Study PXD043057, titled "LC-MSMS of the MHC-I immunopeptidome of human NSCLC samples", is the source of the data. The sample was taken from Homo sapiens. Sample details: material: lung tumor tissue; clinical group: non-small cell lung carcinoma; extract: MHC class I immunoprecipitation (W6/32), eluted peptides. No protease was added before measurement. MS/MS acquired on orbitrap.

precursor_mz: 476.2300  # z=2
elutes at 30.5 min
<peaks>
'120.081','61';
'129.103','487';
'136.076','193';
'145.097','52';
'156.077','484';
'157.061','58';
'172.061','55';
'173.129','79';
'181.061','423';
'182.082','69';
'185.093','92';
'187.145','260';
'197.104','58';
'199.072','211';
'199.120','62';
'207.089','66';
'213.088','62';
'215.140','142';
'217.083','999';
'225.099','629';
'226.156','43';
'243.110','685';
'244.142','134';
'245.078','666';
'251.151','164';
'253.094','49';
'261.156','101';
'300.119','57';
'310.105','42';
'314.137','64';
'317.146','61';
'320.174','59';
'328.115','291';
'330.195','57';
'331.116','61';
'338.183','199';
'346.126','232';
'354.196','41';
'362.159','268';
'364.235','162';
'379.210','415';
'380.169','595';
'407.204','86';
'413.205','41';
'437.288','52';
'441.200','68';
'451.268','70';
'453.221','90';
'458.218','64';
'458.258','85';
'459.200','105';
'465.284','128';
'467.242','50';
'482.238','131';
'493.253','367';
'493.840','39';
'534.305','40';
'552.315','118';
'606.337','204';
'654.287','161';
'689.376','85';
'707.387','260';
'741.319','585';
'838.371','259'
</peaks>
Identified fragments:
156.077,y1
243.110,y2
380.169,y3
493.253,y4
606.337,y5
707.387,y6
354.196,y6 2+
245.078,b2
346.126,b3
225.099,y2-H2O
362.159,y3-H2O
689.376,y6-H2O
328.115,b3-H2O
441.200,b4-H2O
217.083,a2
187.145,int. TL-CO
215.140,int. TL
251.151,int. IH
320.174,int. IHS-H2O
338.183,int. IHS
364.235,int. LIH
451.268,int. LIHS
465.284,int. TLIH
Possible peptides:
- DETLIHSH | almost certain
PTMs: none; Chemical formula: C40H62N12O15; Error: -0.3 ppm; Share of listed intensity explained: 58%; Backbone bonds with an ion: 6 of 7; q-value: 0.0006; Species: Homo sapiens; Observed mass: 950.445 Da; Residues the ladder does not order: D1-E2